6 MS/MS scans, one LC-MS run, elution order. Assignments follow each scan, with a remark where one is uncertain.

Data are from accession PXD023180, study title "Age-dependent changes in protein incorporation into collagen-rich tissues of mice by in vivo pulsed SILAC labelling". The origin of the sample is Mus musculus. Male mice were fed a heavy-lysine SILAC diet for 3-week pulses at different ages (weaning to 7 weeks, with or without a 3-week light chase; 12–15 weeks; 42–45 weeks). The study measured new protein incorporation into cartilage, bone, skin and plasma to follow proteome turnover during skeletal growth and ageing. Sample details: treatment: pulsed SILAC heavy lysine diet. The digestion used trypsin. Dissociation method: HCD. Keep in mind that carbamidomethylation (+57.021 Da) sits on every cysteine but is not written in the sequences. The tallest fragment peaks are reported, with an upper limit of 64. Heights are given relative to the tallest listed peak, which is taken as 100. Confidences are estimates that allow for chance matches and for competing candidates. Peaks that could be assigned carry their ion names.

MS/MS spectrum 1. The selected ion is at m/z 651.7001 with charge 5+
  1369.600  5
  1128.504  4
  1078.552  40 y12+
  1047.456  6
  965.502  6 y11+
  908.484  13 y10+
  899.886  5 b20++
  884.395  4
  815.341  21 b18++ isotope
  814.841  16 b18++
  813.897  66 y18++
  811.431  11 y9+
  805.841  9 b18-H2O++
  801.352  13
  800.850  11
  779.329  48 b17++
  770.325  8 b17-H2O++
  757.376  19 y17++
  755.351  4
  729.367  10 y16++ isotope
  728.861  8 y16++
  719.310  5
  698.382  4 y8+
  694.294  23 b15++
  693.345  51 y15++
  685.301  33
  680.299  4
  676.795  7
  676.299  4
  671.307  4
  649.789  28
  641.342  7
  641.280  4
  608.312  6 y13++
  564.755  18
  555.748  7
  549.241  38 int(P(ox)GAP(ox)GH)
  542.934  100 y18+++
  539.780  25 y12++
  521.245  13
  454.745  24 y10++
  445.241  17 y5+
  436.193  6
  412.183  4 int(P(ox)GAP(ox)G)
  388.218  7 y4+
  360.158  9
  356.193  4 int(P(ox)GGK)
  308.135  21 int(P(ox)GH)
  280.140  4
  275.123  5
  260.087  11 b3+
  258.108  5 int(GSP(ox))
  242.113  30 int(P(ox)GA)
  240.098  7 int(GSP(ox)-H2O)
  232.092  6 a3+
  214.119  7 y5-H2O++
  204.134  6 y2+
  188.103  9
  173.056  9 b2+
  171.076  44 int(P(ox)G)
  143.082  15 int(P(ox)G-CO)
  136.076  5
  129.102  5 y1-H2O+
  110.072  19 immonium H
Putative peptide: DGSP(ox)GGKGDRGENGSP(ox)GAP(ox)GAP(ox)GHP(ox)GPP(ox)GPVGPSGK
Probability correct: 0.60
Other possibilities: none close

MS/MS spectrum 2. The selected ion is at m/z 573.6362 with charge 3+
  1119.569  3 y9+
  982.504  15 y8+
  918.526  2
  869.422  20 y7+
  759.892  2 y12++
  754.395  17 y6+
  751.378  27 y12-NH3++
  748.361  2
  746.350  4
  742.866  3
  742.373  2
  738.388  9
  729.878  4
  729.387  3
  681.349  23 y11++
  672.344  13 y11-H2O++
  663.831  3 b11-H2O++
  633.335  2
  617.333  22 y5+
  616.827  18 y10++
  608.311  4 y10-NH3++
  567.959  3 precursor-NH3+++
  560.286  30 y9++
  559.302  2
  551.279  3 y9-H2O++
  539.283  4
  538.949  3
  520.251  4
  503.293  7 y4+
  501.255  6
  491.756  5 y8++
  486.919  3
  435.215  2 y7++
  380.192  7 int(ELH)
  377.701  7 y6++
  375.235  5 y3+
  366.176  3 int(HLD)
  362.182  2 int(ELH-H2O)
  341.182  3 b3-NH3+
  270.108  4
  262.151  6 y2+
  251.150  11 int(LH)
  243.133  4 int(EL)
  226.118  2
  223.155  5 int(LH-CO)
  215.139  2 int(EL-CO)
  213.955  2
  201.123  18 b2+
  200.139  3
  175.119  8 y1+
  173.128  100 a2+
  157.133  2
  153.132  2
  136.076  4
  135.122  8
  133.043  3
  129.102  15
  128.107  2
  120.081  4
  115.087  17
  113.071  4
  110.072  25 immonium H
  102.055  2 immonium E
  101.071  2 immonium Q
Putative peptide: SLR(cit)ELHLDHNQISR
Probability correct: 0.90
Other possibilities: none close
Modified residues: citrullination on R3; Explained intensity: 77%

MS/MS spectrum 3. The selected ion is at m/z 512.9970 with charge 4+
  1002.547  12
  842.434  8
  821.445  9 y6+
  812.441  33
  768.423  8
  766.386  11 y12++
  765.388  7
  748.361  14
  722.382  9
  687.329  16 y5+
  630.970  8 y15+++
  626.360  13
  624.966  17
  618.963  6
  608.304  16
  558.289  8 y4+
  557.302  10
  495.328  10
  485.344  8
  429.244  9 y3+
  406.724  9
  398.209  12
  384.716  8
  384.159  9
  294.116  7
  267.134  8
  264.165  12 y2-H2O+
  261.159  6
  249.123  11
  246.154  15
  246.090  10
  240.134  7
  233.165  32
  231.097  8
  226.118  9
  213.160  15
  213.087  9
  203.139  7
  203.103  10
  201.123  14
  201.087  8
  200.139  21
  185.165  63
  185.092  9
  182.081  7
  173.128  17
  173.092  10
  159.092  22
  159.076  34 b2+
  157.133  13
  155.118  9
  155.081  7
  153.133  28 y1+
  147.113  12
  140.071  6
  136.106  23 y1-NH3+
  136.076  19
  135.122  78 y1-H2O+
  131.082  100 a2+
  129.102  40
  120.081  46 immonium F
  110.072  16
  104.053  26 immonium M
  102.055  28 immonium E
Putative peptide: SAETEK(+6)EMANMK(+6)EEFEK(+6)
Probability correct: 0.90
Other possibilities: none close
Modified residues: a heavy SILAC label on K6, a heavy SILAC label on K12 and a heavy SILAC label on K17; Explained intensity: 40%

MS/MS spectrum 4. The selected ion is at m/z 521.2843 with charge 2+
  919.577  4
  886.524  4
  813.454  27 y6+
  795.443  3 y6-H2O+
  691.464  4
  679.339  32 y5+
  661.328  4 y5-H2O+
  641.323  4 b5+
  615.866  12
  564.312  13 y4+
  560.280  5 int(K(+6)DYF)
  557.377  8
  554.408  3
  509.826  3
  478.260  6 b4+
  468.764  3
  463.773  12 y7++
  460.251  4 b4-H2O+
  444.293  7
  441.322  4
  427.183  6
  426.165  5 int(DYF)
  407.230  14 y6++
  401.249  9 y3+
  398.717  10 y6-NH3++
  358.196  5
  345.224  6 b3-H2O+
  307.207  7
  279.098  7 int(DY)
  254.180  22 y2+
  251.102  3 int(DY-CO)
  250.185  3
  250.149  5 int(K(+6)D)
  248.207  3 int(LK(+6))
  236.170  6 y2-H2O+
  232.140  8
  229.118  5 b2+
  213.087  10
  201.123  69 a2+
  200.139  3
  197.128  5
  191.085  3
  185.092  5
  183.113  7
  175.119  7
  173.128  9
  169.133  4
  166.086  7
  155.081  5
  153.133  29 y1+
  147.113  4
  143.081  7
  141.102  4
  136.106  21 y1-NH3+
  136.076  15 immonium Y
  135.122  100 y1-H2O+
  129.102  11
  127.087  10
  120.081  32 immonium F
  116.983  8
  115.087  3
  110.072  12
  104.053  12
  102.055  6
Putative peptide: DLK(+6)DYFTK(+6)
Probability correct: 0.99
Other possibilities: none close
Modified residues: a heavy SILAC label on K3 and a heavy SILAC label on K8; Explained intensity: 68%

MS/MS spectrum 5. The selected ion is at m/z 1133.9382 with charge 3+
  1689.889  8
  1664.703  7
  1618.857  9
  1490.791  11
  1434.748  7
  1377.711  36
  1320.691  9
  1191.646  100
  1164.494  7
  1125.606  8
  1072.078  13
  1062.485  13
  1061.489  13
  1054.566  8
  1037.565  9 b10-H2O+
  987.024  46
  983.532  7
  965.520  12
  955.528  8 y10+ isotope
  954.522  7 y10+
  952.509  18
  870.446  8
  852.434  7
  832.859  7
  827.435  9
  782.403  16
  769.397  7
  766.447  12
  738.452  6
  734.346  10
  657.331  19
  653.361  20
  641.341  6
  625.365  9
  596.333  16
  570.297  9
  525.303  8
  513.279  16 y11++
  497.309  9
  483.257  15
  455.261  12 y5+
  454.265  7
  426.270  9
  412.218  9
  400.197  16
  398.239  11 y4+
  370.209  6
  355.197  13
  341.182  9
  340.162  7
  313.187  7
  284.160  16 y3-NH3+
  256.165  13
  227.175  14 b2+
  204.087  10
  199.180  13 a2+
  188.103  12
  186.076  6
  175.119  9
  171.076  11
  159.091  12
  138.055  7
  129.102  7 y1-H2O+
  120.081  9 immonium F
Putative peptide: LIVGFPAYGHTFILSDPSKTGIGAPTISTGPPGK picked at isotope +3
Probability correct: 0.60
Other possibilities: SPVLQM(ox)GSLFIITAVSPATIGREKDMEHTVR (prob. 0.15)
Another sequence also explains some of the peaks.

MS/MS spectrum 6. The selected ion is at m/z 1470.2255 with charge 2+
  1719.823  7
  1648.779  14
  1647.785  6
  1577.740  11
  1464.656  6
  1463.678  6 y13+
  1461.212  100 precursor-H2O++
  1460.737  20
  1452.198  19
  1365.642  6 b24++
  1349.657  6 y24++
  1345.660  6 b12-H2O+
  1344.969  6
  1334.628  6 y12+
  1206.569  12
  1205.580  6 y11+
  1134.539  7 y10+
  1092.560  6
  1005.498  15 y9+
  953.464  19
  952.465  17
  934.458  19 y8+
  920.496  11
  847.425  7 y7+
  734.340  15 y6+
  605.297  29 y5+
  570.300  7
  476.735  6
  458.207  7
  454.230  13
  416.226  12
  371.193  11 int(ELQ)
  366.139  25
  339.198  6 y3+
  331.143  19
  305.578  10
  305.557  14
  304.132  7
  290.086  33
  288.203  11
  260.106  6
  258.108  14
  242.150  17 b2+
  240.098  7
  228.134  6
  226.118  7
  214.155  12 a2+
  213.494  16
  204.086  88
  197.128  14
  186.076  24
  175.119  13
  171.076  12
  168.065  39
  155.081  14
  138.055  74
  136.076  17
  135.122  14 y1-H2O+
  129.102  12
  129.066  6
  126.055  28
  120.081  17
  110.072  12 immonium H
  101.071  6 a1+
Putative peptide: QIDQEK(+6)SELQASLEEAEASLEHEEGK(+6)
Probability correct: 0.90
Other possibilities: none close
Modified residues: a heavy SILAC label on K6 and a heavy SILAC label on K26; Explained intensity: 30%